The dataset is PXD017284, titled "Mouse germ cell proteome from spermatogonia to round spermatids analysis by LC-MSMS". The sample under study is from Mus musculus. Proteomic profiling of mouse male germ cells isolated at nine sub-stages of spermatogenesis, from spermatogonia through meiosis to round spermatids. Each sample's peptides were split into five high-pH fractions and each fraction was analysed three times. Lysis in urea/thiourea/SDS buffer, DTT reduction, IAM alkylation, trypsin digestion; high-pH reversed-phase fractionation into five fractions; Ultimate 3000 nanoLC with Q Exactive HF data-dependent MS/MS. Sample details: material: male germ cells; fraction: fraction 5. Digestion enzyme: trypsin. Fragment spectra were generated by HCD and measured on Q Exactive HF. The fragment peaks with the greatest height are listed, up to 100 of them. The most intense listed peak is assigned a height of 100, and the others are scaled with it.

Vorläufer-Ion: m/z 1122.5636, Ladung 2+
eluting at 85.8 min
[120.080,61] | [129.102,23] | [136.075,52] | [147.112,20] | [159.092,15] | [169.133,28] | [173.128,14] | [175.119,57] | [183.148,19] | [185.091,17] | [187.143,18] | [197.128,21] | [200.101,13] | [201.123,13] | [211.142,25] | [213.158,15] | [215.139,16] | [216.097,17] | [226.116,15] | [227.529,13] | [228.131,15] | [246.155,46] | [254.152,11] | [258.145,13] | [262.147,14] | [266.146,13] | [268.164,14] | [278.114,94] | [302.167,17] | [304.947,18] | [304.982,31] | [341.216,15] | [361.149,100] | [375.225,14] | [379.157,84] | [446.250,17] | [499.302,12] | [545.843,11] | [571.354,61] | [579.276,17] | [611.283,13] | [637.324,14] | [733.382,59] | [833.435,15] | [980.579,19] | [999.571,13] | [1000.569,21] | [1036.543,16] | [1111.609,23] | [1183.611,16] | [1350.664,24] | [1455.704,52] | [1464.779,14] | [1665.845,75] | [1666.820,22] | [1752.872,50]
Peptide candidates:
1. YNTISPLGSGAFGFVWTAVEK: firm, 99%
PTMs: none
Molecular formula: C106H154N24O30
Calculated monoisotopic mass: 2243.1263 Da
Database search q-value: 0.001
Peak identities: F immonium (120.080), y1-H2O (129.102), Y immonium (136.075), y1 (147.112), W immonium (159.092), int(IS-CO) (173.128), int(PL-CO) (183.148), int(SP) (185.091), int(TI-CO) (187.143), int(TI-H2O) (197.128), int(IS) (201.123), int(PL) (211.142), int(TI) (215.139), int(NT) (216.097), y2-H2O (258.145), int(PLG) (268.164), b2 (278.114), b3-H2O (361.149), y3 (375.225), b3 (379.157), b5 (579.276), y6 (733.382), y16 2+ (833.435), y9 (1036.543), y10 (1183.611), y14 (1455.704), y16 (1665.845), y17 (1752.872)